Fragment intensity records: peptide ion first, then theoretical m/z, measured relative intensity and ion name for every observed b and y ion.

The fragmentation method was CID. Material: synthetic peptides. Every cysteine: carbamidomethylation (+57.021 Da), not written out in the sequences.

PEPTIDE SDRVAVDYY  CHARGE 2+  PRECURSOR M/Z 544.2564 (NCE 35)
BEGIN PEAKS
906.432 100% [b8]
885.446 1% [y7]
743.368 38% [b7]
729.345 4% [y6]
630.277 4% [y5]
628.341 75% [b6]
559.240 7% [y4]
529.273 20% [b5]
460.171 29% [y3]
458.236 6% [b4]
453.719 67% [b8²⁺]
443.227 2% [y7²⁺]
359.167 5% [b3]
345.145 31% [y2]
182.081 38% [y1]
END PEAKS

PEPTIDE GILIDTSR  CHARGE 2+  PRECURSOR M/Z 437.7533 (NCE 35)
BEGIN PEAKS
704.394 96% [y6]
700.388 3% [b7]
613.356 6% [b6]
591.310 100% [y5]
512.308 8% [b5]
478.226 86% [y4]
409.243 8% [y7²⁺]
397.281 47% [b4]
363.199 10% [y3]
352.701 83% [y6²⁺]
296.158 3% [y5²⁺]
284.197 57% [b3]
262.151 5% [y2]
239.616 15% [y4²⁺]
175.119 4% [y1]
171.113 26% [b2]
END PEAKS

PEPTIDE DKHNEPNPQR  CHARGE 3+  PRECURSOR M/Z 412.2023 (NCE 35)
BEGIN PEAKS
835.369 4% [b7]
740.369 1% [y6]
721.326 2% [b6]
624.274 30% [b5]
611.326 35% [y5]
530.744 2% [b9²⁺]
514.273 4% [y4]
496.239 15% [y8²⁺]
495.231 1% [b4]
400.230 100% [y3]
381.188 3% [b3]
361.167 16% [b6²⁺]
312.640 24% [b5²⁺]
306.167 57% [y5²⁺]
303.178 9% [y2]
244.129 3% [b2]
200.619 14% [y3²⁺]
175.119 4% [y1]
END PEAKS

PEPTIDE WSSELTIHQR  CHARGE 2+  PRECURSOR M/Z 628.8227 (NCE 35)
BEGIN PEAKS
1082.526 13% [b9]
1070.559 20% [y9]
983.527 53% [y8]
954.468 33% [b8]
896.495 27% [y7]
817.409 7% [b7]
767.452 80% [y6]
704.325 13% [b6]
654.368 93% [y5]
603.277 27% [b5]
553.320 60% [y4]
541.767 7% [b9²⁺]
535.783 60% [y9²⁺]
492.267 100% [y8²⁺]
490.193 13% [b4]
448.751 7% [y7²⁺]
440.236 80% [y3]
384.230 13% [y6²⁺]
303.178 27% [y2]
274.119 20% [b2]
END PEAKS

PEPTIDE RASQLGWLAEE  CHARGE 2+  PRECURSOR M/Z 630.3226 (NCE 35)
BEGIN PEAKS
1112.585 17% [b10]
1032.500 2% [y9]
983.542 66% [b9]
945.468 1% [y8]
912.505 75% [b8]
817.409 10% [y7]
799.421 92% [b7]
704.325 17% [y6]
647.304 9% [y5]
613.342 20% [b6]
556.320 100% [b5]
492.275 31% [b9²⁺]
461.224 46% [y4]
456.756 17% [b8²⁺]
443.236 14% [b4]
400.214 3% [b7²⁺]
348.140 21% [y3]
315.178 2% [b3]
277.103 15% [y2]
228.146 2% [b2]
END PEAKS

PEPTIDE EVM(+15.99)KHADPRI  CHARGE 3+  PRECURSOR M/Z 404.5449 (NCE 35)
BEGIN PEAKS
571.320 4% [y5]
540.766 5% [b9²⁺]
500.283 2% [y4]
492.258 7% [y8²⁺]
418.741 1% [y7²⁺]
414.189 32% [b7²⁺]
385.256 100% [y3]
356.676 2% [b6²⁺]
354.693 3% [y6²⁺]
321.157 1% [b5²⁺]
286.164 1% [y5²⁺]
END PEAKS